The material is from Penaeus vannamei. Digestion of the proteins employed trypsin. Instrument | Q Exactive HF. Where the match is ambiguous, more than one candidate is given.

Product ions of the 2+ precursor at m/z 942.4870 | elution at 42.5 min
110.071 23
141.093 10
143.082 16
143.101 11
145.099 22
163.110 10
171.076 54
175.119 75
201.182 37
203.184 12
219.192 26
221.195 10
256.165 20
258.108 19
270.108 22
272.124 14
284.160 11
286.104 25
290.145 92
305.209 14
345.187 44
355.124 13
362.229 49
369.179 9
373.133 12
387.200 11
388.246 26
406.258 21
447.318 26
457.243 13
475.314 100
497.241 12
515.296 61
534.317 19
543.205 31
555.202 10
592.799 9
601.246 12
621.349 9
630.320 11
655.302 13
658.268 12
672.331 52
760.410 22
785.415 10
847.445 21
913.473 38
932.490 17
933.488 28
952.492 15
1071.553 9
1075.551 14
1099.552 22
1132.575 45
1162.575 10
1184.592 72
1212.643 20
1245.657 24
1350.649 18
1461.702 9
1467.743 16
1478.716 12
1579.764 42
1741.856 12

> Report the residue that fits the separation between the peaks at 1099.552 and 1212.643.
Here the gap is 113.091, a match for leucine or isoleucine (L/I) with its residue mass of 113.084.

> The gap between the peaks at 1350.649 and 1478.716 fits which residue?
gap=128.067; residue=glutamine (Q); residue mass=128.059

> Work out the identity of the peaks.
y(1) +R 175.12
y(2) +D 290.15
y(6) 672.33
y(7) +L 785.42
y(8) +F 932.49
y(10) +TE 1162.58
y(12) +ST 1350.65
y(13) +Q 1478.72
b(1) +(+304.21)-T 406.26
b(2) +Q 534.32
b(3) +S 621.35
b(6) +TTE 952.49
b(7) +F 1099.55
b(8) +L 1212.64
y(6)-NH3 655.30
y(13)-NH3 1461.70
parent-H2O^2+ 933.49

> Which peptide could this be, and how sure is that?
(+304.21)-TQSTTEFLPLGDDR
Certainty: almost certain

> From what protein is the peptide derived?
glutamine--fructose-6-phosphate transaminase (isomerizing) (C7M84_025573, A0A423TXW9), residues 210 to 223.

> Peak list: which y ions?
y1, y2, y6, y7, y8, y10, y12 and y13.

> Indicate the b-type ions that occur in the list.
b1, b2, b3, b6, b7 and b8.

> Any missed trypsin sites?
Missed sites: 0.